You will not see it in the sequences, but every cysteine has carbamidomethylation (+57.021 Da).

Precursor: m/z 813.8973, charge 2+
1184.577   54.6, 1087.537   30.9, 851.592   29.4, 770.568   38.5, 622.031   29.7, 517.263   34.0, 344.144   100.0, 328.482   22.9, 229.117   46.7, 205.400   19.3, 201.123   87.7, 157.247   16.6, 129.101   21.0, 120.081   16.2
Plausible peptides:
  DIDVPDVNIEGPDTK [90%]
Molecular formula: C69H111N17O28 | Monoisotopic mass: 1625.7784 Da | Intensity explained: 68% | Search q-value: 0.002 | From protein: AHNAK nucleoprotein (Ahnak, E9Q616) | Protein positions: 1540-1554 | Measured neutral mass: 1625.780 Da
What each peak is:
y1-H2O: 129.101
a2: 201.123
b2: 229.117
b3: 344.144
y5: 517.263
y10: 1087.537
y11: 1184.577

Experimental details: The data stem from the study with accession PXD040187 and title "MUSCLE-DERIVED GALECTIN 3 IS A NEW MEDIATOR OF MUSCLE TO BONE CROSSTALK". Source species: Mus musculus. Enzyme: trypsin. Mass spectrometer: Q Exactive.